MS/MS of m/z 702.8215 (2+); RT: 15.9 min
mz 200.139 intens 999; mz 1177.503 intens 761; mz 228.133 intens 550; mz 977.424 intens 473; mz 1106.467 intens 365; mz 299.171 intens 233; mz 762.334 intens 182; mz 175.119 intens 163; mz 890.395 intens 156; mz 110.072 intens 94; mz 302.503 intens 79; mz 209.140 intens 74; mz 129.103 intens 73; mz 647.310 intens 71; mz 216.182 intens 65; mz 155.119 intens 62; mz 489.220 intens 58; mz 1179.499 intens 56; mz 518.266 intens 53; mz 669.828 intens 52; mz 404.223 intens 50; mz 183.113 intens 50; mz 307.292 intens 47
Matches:
#1 NIAESQDENAGTR (almost certain, 99%)
Mods: none
Elemental formula: C54H89N19O25
Theoretical neutral mass: 1403.6277 Da
Mass error: +0.5 ppm
Intensity explained: 86%
Cleavages seen: 9 of 12
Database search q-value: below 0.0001
Precursor neutral mass: 1403.628 Da
Order not shown by the fragments: N1-I2, A10-T12
What each peak is:
175.119  y1+
404.223  y4+
518.266  y5+
647.310  y6+
762.334  y7+
890.395  y8+
977.424  y9+
489.220  y9++
1106.467  y10+
1177.503  y11+
228.133  b2+
299.171  b3+
200.139  a2+

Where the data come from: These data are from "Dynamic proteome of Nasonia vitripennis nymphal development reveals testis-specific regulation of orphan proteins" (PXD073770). The sample derives from Nasonia vitripennis. Protein digestion was performed with trypsin. Acquisition was done on Q Exactive HF.